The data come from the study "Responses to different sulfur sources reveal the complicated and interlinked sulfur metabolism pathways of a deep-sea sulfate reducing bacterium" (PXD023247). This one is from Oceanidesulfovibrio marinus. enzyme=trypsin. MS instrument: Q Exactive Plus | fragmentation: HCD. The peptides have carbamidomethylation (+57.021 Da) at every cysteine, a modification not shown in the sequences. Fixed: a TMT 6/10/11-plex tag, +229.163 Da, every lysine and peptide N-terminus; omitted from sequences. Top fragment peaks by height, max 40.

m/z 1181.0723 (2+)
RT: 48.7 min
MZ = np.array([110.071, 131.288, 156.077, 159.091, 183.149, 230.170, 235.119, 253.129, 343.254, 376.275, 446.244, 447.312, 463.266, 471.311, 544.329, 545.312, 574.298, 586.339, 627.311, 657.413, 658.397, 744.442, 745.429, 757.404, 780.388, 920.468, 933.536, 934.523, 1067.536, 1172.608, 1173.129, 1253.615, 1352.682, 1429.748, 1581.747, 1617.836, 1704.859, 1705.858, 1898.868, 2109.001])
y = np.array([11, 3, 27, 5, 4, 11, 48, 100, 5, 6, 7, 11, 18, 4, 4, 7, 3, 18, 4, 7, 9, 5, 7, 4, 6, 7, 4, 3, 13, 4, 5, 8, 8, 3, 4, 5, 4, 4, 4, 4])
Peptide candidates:
1. LQDGNYFWVNDTSEPLPH (prob. 99%)
Monoisotopic mass: 2360.1276 Da
Mass error: +1.0 ppm
Intensity explained: 75%
Bond coverage: 12 of 17
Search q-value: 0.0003
Observed mass: 2360.130 Da
Ion assignments: 156.077 -> y1+, 253.129 -> y2+, 463.266 -> y4+, 780.388 -> y7+, 343.254 -> b1+, 471.311 -> b2+, 586.339 -> b3+, 757.404 -> b5+, 920.468 -> b6+, 1067.536 -> b7+, 1253.615 -> b8+, 1352.682 -> b9+, 1581.747 -> b11+, 1898.868 -> b14+, 2109.001 -> b16+, 235.119 -> y2-H2O+, 574.298 -> y5-H2O+, 110.071 -> imm. H, 159.091 -> imm. W, 230.170 -> intact tag